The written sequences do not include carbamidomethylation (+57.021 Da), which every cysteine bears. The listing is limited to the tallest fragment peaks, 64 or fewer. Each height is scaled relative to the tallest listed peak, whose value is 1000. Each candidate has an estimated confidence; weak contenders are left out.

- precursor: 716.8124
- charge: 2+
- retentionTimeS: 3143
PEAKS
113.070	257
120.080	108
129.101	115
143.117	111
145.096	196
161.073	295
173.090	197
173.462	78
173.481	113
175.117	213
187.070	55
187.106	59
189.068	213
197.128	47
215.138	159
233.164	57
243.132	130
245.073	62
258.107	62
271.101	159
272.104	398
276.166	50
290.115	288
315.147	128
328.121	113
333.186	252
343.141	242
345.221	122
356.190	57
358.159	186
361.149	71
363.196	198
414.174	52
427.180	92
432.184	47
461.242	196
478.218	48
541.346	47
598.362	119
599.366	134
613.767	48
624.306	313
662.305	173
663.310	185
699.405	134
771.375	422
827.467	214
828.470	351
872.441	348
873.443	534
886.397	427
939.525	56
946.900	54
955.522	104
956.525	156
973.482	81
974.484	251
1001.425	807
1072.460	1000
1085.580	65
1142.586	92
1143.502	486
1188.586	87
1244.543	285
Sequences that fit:
  GMTAADDFYQGTR 99%
PTMs: none | Formula: C60H89N17O22S | Intensity explained: 55% | Bond coverage: 11 of 12 | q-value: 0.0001 | Measured neutral mass: 1431.610 Da | Residues the ladder does not order: G1-M2
Marked peaks: 120.080 -> imm. F, 145.096 -> int TA-CO, 161.073 -> a2, 173.090 -> int TA, 175.117 -> y1, 187.070 -> int AD, 189.068 -> b2, 258.107 -> int AAD, 272.104 -> b3-H2O, 276.166 -> y2, 290.115 -> b3, 333.186 -> y3, 343.141 -> b4-H2O, 361.149 -> b4, 414.174 -> b5-H2O, 432.184 -> b5, 461.242 -> y4, 613.767 -> y11-H2O^2+, 624.306 -> y5, 771.375 -> y6, 886.397 -> y7, 1001.425 -> y8, 1072.460 -> y9, 1143.502 -> y10, 1244.543 -> y11
Likely co-fragmented peptide: IEDVTPIPSDSTR, 2+, precursor 715.36. Ions: 243.132 -> b2, 358.159 -> b3, 363.196 -> y3, 478.218 -> y4, 662.305 -> y6, 872.441 -> y8, 973.482 -> y9

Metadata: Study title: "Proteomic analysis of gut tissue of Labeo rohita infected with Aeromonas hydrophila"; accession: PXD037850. Sample species: Labeo rohita. Conditions of this sample: material: intestine tissue; treatment: vehicle (PBS injection); time: 48 hours post infection. The proteins underwent trypsin digestion. Mass spectrometer: Orbitrap Fusion. Fragmentation method: HCD.